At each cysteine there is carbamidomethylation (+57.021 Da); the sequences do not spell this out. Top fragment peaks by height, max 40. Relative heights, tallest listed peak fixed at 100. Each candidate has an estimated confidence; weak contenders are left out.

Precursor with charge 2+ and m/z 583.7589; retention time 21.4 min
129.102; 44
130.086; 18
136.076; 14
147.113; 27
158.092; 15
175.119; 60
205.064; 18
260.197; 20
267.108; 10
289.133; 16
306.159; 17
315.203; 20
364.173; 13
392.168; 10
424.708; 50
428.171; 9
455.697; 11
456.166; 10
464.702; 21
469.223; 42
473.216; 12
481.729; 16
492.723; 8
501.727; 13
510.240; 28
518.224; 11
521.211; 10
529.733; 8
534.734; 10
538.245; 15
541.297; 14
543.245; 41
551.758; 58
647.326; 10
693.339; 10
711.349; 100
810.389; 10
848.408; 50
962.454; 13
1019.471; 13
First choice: M(ox)GNHELYMR
P(correct): 99%
Mods: oxidation on M1; Calculated monoisotopic mass: 1165.5008 Da; Precursor mass error: +2.1 ppm; Backbone bonds with an ion: 7 of 8
Peak annotations: 175.119 = y1 | 306.159 = y2 | 469.223 = y3 | 711.349 = y5 | 848.408 = y6 | 424.708 = y6^2+ | 962.454 = y7 | 481.729 = y7^2+ | 1019.471 = y8 | 510.240 = y8^2+ | 205.064 = b2 | 456.166 = b4 | 158.092 = y1-NH3 | 289.133 = y2-NH3 | 693.339 = y5-H2O | 473.216 = y7-NH3^2+ | 501.727 = y8-NH3^2+ | 392.168 = b4-CH4SO | 521.211 = b5-CH4SO | 428.171 = a4 | 551.758 = p-CH4SO^2+ | 267.108 = int(HE) | 136.076 = imm Y

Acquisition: Material from Homo sapiens was analysed. Fragmentation by HCD.